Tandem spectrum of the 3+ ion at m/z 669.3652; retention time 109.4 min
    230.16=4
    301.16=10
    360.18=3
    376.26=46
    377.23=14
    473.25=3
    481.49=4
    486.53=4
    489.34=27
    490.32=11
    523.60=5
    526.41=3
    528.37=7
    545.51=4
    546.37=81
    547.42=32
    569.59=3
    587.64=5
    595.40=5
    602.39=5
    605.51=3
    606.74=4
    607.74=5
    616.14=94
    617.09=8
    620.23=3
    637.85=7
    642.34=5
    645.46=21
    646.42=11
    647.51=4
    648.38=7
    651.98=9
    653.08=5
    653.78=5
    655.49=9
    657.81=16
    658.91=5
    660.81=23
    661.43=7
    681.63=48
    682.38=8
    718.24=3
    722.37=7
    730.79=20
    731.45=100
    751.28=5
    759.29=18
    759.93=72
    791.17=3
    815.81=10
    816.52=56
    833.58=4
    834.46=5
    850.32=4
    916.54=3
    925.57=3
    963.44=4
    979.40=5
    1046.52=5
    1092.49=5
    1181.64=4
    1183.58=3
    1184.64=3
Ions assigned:
376.26: y1
489.34: y2
546.37: y3
645.46: y4
833.58: y6
481.49: y7++
301.16: b1
916.54: b7
616.14: b10++
681.63: b11++
730.79: b12++
759.29: b13++
815.81: b14++
528.37: y3-H2O
606.74: b10-H2O++
377.23: y1 M+1
490.32: y2 M+1
547.42: y3 M+1
646.42: y4 M+1
Suggested sequence: [+229.1629]-APGM[+15.9949]NSLEQGMVGLK[+229.1629], near certain
Modifications: a TMT 6/10/11-plex tag on the N-terminus, oxidation on M4 and a TMT 6/10/11-plex tag on K15; Formula: C80[13C]8H150N20[15N]2O26S2; Share of listed intensity explained: 50%; Backbone bonds with an ion: 9 of 14; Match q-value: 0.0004; From protein: YTH domain-containing family protein 1 (YTHDF1, Q9BYJ9); Residues: 177-191; Taxon: Homo sapiens; Residues whose order the peaks leave open: P2-L7

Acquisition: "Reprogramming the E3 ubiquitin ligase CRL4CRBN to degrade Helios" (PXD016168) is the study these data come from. Sample organism: Homo sapiens. Experimental condition: run type: fraction series; strain: Jurkat; material: cells; health: T-cell acute lymphoblastic leukemia cell line; time: 4 hours; tmt channels: vehicle (DMSO) x3, ALV1 1 µM, ALV2 1 µM; fraction: 2. The protein sample was treated with trypsin for digestion. Instrument used: Orbitrap Fusion Lumos. Fragmentation used: CID. Fragment m/z values are accurate only to about 0.5.